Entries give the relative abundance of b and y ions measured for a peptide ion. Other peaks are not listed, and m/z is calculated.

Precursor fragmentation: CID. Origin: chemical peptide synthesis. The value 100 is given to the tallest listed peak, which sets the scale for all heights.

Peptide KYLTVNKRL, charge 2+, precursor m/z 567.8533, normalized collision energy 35
1. (265.674, 1%) y_4^2
2. (288.203, 4%) y_2
3. (292.166, 7%) b_2
4. (303.186, 1%) b_5^2
5. (315.208, 1%) y_5^2
6. (360.208, 1%) b_6^2
7. (365.732, 8%) y_6^2
8. (405.250, 8%) b_3
9. (416.298, 4%) y_3
10. (422.274, 15%) y_7^2
11. (424.255, 1%) b_7^2
12. (502.306, 22%) b_8^2
13. (503.806, 100%) y_8^2
14. (506.297, 4%) b_4
15. (530.341, 19%) y_4
16. (605.366, 5%) b_5
17. (629.409, 19%) y_5
18. (719.409, 1%) b_6
19. (730.457, 56%) y_6
20. (843.541, 61%) y_7
21. (847.504, 4%) b_7
22. (1003.605, 1%) b_8
23. (1006.604, 32%) y_8

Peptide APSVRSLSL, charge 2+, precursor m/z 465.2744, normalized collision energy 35
1. (132.102, 1%) y_1
2. (169.097, 8%) b_2
3. (219.134, 22%) y_2
4. (256.129, 2%) b_3
5. (256.153, 2%) b_5^2
6. (288.179, 1%) y_5^2
7. (332.218, 1%) y_3
8. (355.198, 3%) b_4
9. (356.211, 5%) b_7^2
10. (381.229, 7%) y_7^2
11. (399.727, 15%) b_8^2
12. (419.250, 2%) y_4
13. (429.756, 100%) y_8^2
14. (511.299, 5%) b_5
15. (575.351, 12%) y_5
16. (598.331, 3%) b_6
17. (674.420, 6%) y_6
18. (711.415, 34%) b_7
19. (761.452, 41%) y_7
20. (798.447, 12%) b_8
21. (858.504, 2%) y_8

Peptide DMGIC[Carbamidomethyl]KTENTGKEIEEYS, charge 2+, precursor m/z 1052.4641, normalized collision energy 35
1. (304.096, 4%) b_3
2. (398.156, 1%) y_3
3. (417.180, 7%) b_4
4. (525.223, 1%) b_9^2
5. (527.198, 3%) y_4
6. (528.248, 1%) y_9^2
7. (577.211, 8%) b_5
8. (585.270, 1%) y_10^2
9. (604.258, 1%) b_11^2
10. (640.282, 4%) y_5
11. (668.305, 3%) b_12^2
12. (700.315, 2%) y_12^2
13. (705.306, 5%) b_6
14. (732.827, 6%) b_13^2
15. (764.362, 2%) y_13^2
16. (769.325, 6%) y_6
17. (789.369, 15%) b_14^2
18. (806.354, 14%) b_7
19. (844.378, 18%) y_14^2
20. (853.890, 22%) b_15^2
21. (897.420, 7%) y_7
22. (900.920, 10%) y_15^2
23. (918.411, 42%) b_16^2
24. (929.430, 29%) y_16^2
25. (935.396, 27%) b_8
26. (954.441, 17%) y_8
27. (994.951, 100%) y_17^2
28. (999.943, 81%) b_17^2
29. (1049.439, 1%) b_9
30. (1055.489, 1%) y_9
31. (1150.487, 12%) b_10
32. (1169.532, 13%) y_10
33. (1207.508, 7%) b_11
34. (1298.575, 7%) y_11
35. (1335.603, 17%) b_12
36. (1399.622, 16%) y_12
37. (1464.646, 7%) b_13
38. (1527.717, 6%) y_13
39. (1577.730, 16%) b_14
40. (1687.748, 7%) y_14
41. (1706.772, 4%) b_15
42. (1800.832, 1%) y_15
43. (1835.815, 1%) b_16
44. (1857.854, 1%) y_16

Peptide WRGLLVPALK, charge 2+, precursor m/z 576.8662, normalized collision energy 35
1. (260.197, 13%) y_2
2. (264.181, 1%) y_5^2
3. (313.692, 1%) b_5^2
4. (320.723, 1%) y_6^2
5. (331.234, 3%) y_3
6. (343.188, 8%) b_2
7. (363.227, 1%) b_6^2
8. (377.265, 1%) y_7^2
9. (400.209, 1%) b_3
10. (405.776, 1%) y_8^2
11. (411.753, 11%) b_7^2
12. (428.287, 67%) y_4
13. (447.271, 9%) b_8^2
14. (483.827, 1%) y_9^2
15. (503.813, 5%) b_9^2
16. (513.293, 1%) b_4
17. (527.355, 5%) y_5
18. (626.377, 9%) b_5
19. (640.439, 1%) y_6
20. (725.446, 100%) b_6
21. (753.523, 1%) y_7
22. (810.545, 13%) y_8
23. (822.498, 2%) b_7
24. (893.536, 47%) b_8
25. (1006.620, 47%) b_9

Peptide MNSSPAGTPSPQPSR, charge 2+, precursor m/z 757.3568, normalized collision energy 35
1. (246.091, 3%) b_2
2. (262.151, 1%) y_2
3. (333.123, 2%) b_3
4. (359.204, 18%) y_3
5. (420.155, 5%) b_4
6. (435.227, 1%) y_8^2
7. (487.262, 1%) y_4
8. (499.257, 1%) y_10^2
9. (517.208, 1%) b_5
10. (547.783, 20%) y_11^2
11. (584.315, 21%) y_5
12. (588.245, 4%) b_6
13. (591.299, 6%) y_12^2
14. (634.815, 6%) y_13^2
15. (645.266, 3%) b_7
16. (671.347, 5%) y_6
17. (691.837, 2%) y_14^2
18. (746.314, 10%) b_8
19. (768.400, 100%) y_7
20. (843.367, 1%) b_9
21. (869.448, 13%) y_8
22. (926.469, 21%) y_9
23. (930.399, 4%) b_10
24. (997.506, 5%) y_10
25. (1027.451, 1%) b_11
26. (1094.559, 64%) y_11
27. (1155.510, 11%) b_12
28. (1181.591, 6%) y_12
29. (1252.563, 1%) b_13
30. (1268.623, 7%) y_13
31. (1339.595, 2%) b_14
32. (1382.666, 1%) y_14

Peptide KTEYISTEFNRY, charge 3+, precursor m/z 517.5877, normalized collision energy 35
1. (182.081, 5%) y_1
2. (226.616, 1%) y_3^2
3. (230.150, 1%) b_2
4. (300.150, 24%) y_4^2
5. (318.174, 5%) b_5^2
6. (338.182, 4%) y_2
7. (359.193, 2%) b_3
8. (361.690, 6%) b_6^2
9. (364.672, 6%) y_5^2
10. (412.213, 3%) b_7^2
11. (415.196, 24%) y_6^2
12. (452.225, 35%) y_3
13. (458.712, 33%) y_7^2
14. (476.735, 61%) b_8^2
15. (515.254, 1%) y_8^2
16. (522.256, 5%) b_4
17. (550.269, 25%) b_9^2
18. (596.785, 2%) y_9^2
19. (599.294, 100%) y_4
20. (607.290, 4%) b_10^2
21. (635.340, 26%) b_5
22. (685.341, 31%) b_11^2
23. (711.830, 1%) y_11^2
24. (722.372, 14%) b_6
25. (728.336, 17%) y_5
26. (823.420, 7%) b_7
27. (829.384, 5%) y_6
28. (916.416, 4%) y_7
29. (952.462, 10%) b_8
30. (1029.500, 1%) y_8
31. (1099.531, 1%) b_9

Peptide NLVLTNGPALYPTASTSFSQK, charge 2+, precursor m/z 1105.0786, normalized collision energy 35
1. (327.203, 2%) b_3
2. (362.203, 2%) y_3
3. (440.287, 2%) b_4
4. (509.272, 2%) y_4
5. (527.264, 1%) y_10^2
6. (541.334, 2%) b_5
7. (596.304, 3%) y_5
8. (608.796, 1%) y_11^2
9. (655.377, 1%) b_6
10. (665.338, 1%) y_12^2
11. (697.352, 4%) y_6
12. (712.399, 5%) b_7
13. (749.383, 1%) y_14^2
14. (777.894, 1%) y_15^2
15. (784.384, 12%) y_7
16. (809.452, 1%) b_8
17. (834.915, 1%) y_16^2
18. (855.421, 4%) y_8
19. (880.489, 2%) b_9
20. (885.439, 4%) y_17^2
21. (941.981, 14%) y_18^2
22. (956.468, 2%) y_9
23. (991.515, 6%) y_19^2
24. (993.573, 15%) b_10
25. (1048.057, 1%) y_20^2
26. (1053.521, 100%) y_10
27. (1156.636, 21%) b_11
28. (1216.584, 79%) y_11
29. (1253.689, 1%) b_12
30. (1329.668, 12%) y_12
31. (1354.737, 2%) b_13
32. (1400.706, 1%) y_13
33. (1425.774, 4%) b_14
34. (1497.758, 28%) y_14
35. (1512.806, 2%) b_15
36. (1554.780, 28%) y_15
37. (1613.853, 1%) b_16
38. (1668.823, 13%) y_16
39. (1700.885, 2%) b_17
40. (1769.870, 10%) y_17
41. (1847.954, 3%) b_18
42. (1882.954, 5%) y_18
43. (1934.986, 1%) b_19
44. (1982.023, 1%) y_19

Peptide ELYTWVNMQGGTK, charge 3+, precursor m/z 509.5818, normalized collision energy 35
1. (147.113, 1%) y_1
2. (153.095, 1%) y_3^2
3. (243.134, 12%) b_2
4. (245.635, 1%) y_5^2
5. (248.160, 1%) y_2
6. (305.182, 1%) y_3
7. (311.155, 2%) y_6^2
8. (362.203, 4%) y_4
9. (368.176, 9%) y_7^2
10. (406.197, 1%) b_3
11. (417.711, 27%) y_8^2
12. (490.262, 10%) y_5
13. (561.274, 29%) y_10^2
14. (642.806, 100%) y_11^2
15. (693.324, 2%) b_5
16. (699.348, 3%) y_12^2
17. (735.345, 5%) y_7
18. (792.393, 2%) b_6
19. (834.414, 1%) y_8
20. (906.436, 1%) b_7
21. (1020.493, 1%) y_9
22. (1037.476, 1%) b_8